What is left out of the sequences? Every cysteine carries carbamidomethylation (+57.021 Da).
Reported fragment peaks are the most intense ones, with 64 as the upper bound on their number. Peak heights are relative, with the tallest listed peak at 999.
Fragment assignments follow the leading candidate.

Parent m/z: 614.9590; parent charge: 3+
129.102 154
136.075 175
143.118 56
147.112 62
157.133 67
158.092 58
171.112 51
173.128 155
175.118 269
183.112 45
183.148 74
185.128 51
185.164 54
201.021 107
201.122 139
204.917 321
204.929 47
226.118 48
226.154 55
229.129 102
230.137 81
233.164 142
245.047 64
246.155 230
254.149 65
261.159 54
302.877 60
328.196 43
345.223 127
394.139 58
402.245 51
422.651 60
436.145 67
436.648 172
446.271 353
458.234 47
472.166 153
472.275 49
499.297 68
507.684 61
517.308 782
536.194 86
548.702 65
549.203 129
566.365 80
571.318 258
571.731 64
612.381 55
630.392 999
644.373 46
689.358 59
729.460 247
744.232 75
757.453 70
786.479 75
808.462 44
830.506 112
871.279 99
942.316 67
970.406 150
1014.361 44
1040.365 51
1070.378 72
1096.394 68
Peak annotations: 143.12 (int VA-CO), 157.13 (int LA-CO), 158.09 (y1-NH3), 171.11 (int VA), 173.13 (a2), 175.12 (y1), 183.11 (b2-H2O), 185.13 (int LA), 201.12 (b2), 229.13 (y2-NH3), 246.16 (y2), 328.20 (y3-NH3), 345.22 (y3), 446.27 (y4), 499.30 (y5-H2O), 517.31 (y5), 612.38 (y6-H2O), 630.39 (y6), 729.46 (y7), 830.51 (y8), 871.28 (b8), 942.32 (b9), 1096.39 (b11-H2O)
Interpretation: ISVM[+15.9949]GGEQAATVLATVAR + an iron(III) ion in place of three protons (+52.911 Da) (site open) (prob. 90%)
Species: Mus musculus

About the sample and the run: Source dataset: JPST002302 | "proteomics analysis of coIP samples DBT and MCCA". Taxon: Mus musculus. The sample: genotype: wild type; treatment: anti-MCCA antibody pull-down. The enzyme used for digestion was trypsin. Setup: Q Exactive, HCD.